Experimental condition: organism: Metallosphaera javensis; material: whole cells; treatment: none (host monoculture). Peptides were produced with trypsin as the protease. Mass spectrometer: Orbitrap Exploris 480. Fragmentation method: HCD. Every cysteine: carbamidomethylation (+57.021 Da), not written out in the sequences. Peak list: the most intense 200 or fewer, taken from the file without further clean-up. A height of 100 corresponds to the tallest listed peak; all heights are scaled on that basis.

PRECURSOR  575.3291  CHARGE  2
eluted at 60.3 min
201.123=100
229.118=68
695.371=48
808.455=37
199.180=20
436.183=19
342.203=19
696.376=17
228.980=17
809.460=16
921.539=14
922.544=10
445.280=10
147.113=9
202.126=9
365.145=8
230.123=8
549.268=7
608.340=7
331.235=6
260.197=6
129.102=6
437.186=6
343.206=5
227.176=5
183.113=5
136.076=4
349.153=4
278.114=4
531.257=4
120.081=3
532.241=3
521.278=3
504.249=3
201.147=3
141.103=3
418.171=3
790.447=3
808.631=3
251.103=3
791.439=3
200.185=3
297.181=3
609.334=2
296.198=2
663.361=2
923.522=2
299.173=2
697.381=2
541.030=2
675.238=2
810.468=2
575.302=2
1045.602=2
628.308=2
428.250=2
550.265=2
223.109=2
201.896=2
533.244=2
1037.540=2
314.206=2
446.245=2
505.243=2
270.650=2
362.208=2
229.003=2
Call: DLLISYNALK
Estimated confidence: 0.80
Next best: DLLLSYNALK, 0.20
These differ only by I and L, which have the same mass.
Observed mass: 1148.644 Da
Matched peaks (best match): 147.113 (y1) | 260.197 (y2) | 331.235 (y3) | 445.280 (y4) | 608.340 (y5) | 695.371 (y6) | 808.455 (y7) | 921.539 (y8) | 229.118 (b2) | 342.203 (b3) | 129.102 (y1-18) | 428.250 (y4-17) | 790.447 (y7-18) | 791.439 (y7-17) | 201.123 (a2) | 314.206 (a3) | 199.180 (int LL-28) | 223.109 (int SY-28) | 227.176 (int LL) | 251.103 (int SY) | 278.114 (int YN) | 299.173 (int NAL) | 349.153 (int YNA) | 365.145 (int SYN) | 436.183 (int SYNA) | 136.076 (imm Y) | 200.185 (int LL-28+i) | 202.126 (a2+i) | 230.123 (b2+i) | 343.206 (b3+i) | 437.186 (int SYNA+i) | 696.376 (y6+i) | 697.381 (y6+2i) | 809.460 (y7+i) | 810.468 (y7+2i) | 922.544 (y8+i)